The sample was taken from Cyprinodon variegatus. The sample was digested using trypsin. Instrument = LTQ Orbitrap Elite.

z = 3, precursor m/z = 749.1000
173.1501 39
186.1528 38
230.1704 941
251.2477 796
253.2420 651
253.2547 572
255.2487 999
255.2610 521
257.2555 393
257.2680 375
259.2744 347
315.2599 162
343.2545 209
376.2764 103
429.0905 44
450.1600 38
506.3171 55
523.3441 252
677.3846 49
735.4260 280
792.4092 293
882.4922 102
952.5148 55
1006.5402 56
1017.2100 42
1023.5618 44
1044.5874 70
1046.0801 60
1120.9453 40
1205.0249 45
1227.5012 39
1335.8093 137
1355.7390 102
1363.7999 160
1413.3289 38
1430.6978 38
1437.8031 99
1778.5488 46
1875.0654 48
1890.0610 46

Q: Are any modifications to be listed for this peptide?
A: Yes. To be listed: a TMT 6/10/11-plex tag on the N-terminus, a TMT 6/10/11-plex tag on K9 and a TMT 6/10/11-plex tag on K14.

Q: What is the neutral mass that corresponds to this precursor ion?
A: The expression (m/z − 1.00728) × 3 evaluates to 2244.278 Da.

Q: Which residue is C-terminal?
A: Lysine, K.

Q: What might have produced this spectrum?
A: (tmt)-LYGGGDLTK(tmt)FPDFK(tmt) (prob. 99%)

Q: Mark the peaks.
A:
m/z 230.1704: tag ion
m/z 792.4092: b6+
m/z 735.4260: y4+
m/z 523.3441: y2+
m/z 343.2545: b1+
m/z 315.2599: a1+
m/z 1363.7999: b9+
m/z 1335.8093: a9+
m/z 376.2764: y1+
m/z 882.4922: y5+
m/z 1006.5402: b8+
m/z 506.3171: b2+
m/z 677.3846: b5+

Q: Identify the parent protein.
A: ATP synthase-coupling factor 6, mitochondrial (A0A3Q2EEA9), residues 83 to 96.